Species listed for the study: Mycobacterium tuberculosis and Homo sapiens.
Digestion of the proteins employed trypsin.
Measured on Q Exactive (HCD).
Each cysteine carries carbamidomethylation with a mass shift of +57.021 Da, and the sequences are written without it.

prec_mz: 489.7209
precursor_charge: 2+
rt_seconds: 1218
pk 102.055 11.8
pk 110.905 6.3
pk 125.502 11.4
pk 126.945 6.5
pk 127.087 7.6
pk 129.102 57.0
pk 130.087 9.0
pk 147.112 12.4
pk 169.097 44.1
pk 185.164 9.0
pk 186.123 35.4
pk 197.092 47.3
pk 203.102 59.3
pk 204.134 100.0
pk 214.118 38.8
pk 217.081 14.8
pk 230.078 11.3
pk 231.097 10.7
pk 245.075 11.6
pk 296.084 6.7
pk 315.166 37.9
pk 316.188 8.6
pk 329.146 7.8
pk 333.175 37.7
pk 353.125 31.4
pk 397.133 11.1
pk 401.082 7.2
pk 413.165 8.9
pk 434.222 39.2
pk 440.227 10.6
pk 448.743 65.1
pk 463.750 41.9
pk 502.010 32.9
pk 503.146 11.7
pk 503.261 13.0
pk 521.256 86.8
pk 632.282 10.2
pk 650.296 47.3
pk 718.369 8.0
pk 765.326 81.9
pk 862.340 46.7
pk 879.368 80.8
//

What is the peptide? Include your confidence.
VNDESTEGK
Est. probability: 99%

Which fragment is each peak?
102.055: imm. E, 129.102: y1-H2O, 130.087: y1-NH3, 147.112: y1, 186.123: a2, 197.092: b2-NH3, 203.102: internal-TE-CO, 204.134: y2, 214.118: b2, 217.081: internal-ES, 230.078: internal-ND, 231.097: internal-TE, 245.075: internal-DE, 315.166: y3-H2O, 329.146: b3, 333.175: y3, 434.222: y4, 521.256: y5, 632.282: y6-H2O, 650.296: y6, 765.326: y7, 862.340: y8-NH3, 879.368: y8

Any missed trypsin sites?
There are none.